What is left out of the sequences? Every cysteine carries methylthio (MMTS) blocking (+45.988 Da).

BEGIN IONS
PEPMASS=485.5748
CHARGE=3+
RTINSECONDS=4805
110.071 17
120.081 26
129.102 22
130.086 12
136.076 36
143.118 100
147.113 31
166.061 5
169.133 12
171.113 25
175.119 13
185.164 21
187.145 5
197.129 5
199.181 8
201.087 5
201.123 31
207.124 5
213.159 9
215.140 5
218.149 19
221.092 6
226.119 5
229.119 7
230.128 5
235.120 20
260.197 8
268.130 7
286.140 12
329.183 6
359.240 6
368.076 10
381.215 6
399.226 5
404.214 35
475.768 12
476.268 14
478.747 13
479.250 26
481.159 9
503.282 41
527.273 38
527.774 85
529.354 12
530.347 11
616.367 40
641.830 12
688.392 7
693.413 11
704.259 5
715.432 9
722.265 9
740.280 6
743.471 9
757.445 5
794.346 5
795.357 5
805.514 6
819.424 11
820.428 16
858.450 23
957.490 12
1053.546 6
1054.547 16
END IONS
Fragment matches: 129.102 y1-18, 130.086 y1-17, 147.113 y1, 201.123 y2-17, 218.149 y2, 329.183 y3-18, 368.076 b3, 404.214 y4, 481.159 b4, 503.282 y5, 616.367 y6, 715.432 y7, 722.265 b7-18, 740.280 b7
Top hit: CM(ox)ALSTAVLVGEAK
Assignment confidence: 0.99
Theoretical neutral mass: 1453.6979 Da; Matched intensity: 27%; Organism: Rattus norvegicus; Residues whose order the peaks leave open: C1-A3, S5-A7, G11-E12
Looks chimeric with: AVDIPHMDIEALK (3+, m/z 484.59): 171.113 b2, 260.197 y2, 286.140 b3, 399.226 b4, 819.424 y7, 1053.546 y9

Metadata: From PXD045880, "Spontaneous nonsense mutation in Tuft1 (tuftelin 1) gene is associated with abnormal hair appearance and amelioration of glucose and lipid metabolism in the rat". Sample species: Rattus norvegicus. Sample conditions: strain: BXH6 recombinant inbred; material: liver; genotype: Tuft1 nonsense mutant. Protease: trypsin. MS2 spectra: HCD, acquired on Orbitrap Exploris 480.